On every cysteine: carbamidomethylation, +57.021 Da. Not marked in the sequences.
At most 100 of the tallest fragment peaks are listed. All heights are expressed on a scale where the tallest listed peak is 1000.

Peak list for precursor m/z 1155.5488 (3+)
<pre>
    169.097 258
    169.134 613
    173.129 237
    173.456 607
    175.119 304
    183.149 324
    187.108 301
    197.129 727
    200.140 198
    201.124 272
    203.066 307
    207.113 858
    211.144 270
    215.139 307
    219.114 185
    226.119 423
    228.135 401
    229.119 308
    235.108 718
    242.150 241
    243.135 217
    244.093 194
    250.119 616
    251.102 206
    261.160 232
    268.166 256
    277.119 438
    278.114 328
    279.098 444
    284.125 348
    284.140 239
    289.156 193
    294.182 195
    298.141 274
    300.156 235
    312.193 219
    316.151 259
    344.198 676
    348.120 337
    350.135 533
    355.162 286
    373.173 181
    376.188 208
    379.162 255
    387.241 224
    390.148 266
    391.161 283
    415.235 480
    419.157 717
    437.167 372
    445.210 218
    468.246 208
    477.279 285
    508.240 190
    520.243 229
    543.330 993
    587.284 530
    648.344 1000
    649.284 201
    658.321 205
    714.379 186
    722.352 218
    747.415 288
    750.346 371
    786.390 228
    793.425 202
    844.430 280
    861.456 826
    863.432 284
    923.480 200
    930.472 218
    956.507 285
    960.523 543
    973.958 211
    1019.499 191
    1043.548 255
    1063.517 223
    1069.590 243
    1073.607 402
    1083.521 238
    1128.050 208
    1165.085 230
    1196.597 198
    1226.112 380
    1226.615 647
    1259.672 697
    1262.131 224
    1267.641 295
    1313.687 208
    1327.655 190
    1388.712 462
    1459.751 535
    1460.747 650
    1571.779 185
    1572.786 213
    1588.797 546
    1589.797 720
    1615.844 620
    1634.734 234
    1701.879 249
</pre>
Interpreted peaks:
  477.279 y4
  648.344 y6
  747.415 y7
  861.456 y8
  960.523 y9
  1073.607 y10
  1259.672 y12
  1388.712 y13
  1459.751 y14
  1588.797 y15
  1701.879 y16
  1128.050 y21++
  1226.112 y23++
  235.108 b2
  350.135 b3
  437.167 b4
  844.430 y8-NH3
  1571.779 y15-NH3
  786.390 y15-NH3++
  419.157 b4-H2O
  207.113 a2
  244.093 int(AGD)
  268.166 int(APV)
  298.141 int(SVE-H2O)
  300.156 int(GEI)
  316.151 int(SVE)
  344.198 int(PVF)
  376.188 int(VEF)
  391.161 int(FAGD)
  415.235 int(APVF)
  587.284 int(PVFAGD)
  1226.615 y23++ iso1
  1460.747 y14 iso1
  1572.786 y15-NH3 iso1
  1589.797 y15 iso1
Assignment: AYDSVEFMAPVFAGDYIEAEGEIVNVGNSSRK (confidence 99%)
Calculated mass: 3463.6242 Da
Precursor mass error: +0.1 ppm
Explained intensity: 45%
Bond coverage: 16 of 31
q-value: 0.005
Protein match: 3-aminobutyryl-CoA ammonia lyase (kal, Q8RHX1)
Position in protein: 50-81
Organism: Fusobacterium nucleatum
Observed mass: 3463.625 Da
Residues the ladder does not order: A1-Y2, V5-A9, P10-V11, F12-Y16, G21-E22, G27-N28, S29-K32

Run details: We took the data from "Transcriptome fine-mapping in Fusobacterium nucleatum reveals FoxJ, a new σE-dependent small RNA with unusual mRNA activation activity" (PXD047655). This one is from Fusobacterium nucleatum subsp. nucleatum ATCC 23726. Sample details: strain: ATCC 23726; material: cells; genome: NZ_CP028109.1. Proteolysis: trypsin. Mass spectrometer Orbitrap Fusion, fragmentation HCD.